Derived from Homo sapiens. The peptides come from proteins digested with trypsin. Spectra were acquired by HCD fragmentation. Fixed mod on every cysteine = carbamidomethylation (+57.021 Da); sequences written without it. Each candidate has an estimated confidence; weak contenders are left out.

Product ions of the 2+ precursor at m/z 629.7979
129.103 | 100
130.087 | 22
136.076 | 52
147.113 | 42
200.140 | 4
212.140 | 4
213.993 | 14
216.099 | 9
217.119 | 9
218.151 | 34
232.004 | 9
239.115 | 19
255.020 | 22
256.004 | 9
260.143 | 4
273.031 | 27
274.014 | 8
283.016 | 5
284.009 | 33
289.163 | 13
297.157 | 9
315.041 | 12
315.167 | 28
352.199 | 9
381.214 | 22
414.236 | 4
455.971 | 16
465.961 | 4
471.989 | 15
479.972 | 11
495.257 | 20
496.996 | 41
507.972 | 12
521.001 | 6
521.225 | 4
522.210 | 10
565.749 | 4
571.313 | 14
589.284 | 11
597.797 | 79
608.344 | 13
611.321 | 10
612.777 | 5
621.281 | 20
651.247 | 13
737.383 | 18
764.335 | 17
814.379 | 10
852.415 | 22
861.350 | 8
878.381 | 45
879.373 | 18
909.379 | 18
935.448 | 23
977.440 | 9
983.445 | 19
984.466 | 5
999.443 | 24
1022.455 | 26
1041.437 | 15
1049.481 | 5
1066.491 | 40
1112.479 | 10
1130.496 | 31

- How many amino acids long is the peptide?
  The peptide is 10 residues long.

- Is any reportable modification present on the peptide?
  Yes - oxidation on M3.

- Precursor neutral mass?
  1257.581 Da, from (m/z − 1.00728) × 2.

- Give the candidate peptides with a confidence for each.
  * KMM[+15.9949]DEINYAK: good

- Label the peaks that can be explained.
  * 129.103 = y1-H2O
* 130.087 = y1-NH3
* 136.076 = immonium Y
* 147.113 = y1
* 200.140 = y2-H2O
* 218.151 = y2
* 260.143 = b2
* 381.214 = y3
* 495.257 = y4
* 521.225 = b8(2+)
* 522.210 = b4
* 565.749 = y9(2+)
* 597.797 = parent-CH4SO(2+)
* 608.344 = y5
* 621.281 = parent-NH3(2+)
* 651.247 = b5
* 737.383 = y6
* 764.335 = b6
* 814.379 = b7-CH4SO
* 852.415 = y7
* 861.350 = b7-NH3
* 878.381 = b7
* 935.448 = y8-CH4SO
* 977.440 = b8-CH4SO
* 999.443 = y8
* 1041.437 = b8
* 1066.491 = y9-CH4SO
* 1112.479 = b9
* 1130.496 = y9

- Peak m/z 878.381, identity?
  It is b7 at m/z 878.381: the first 7 residues (KMMDEIN), charge 1+.

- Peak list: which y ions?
  y1, y2, y3, y4, y5, y6, y7, y8 and y9.

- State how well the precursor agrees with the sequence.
  Compared with the calculated m/z (629.7939), the error amounts to +6.3 ppm.

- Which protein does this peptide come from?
  Stromal interaction molecule 2 (STIM2, Q9P246), residues 289 to 298.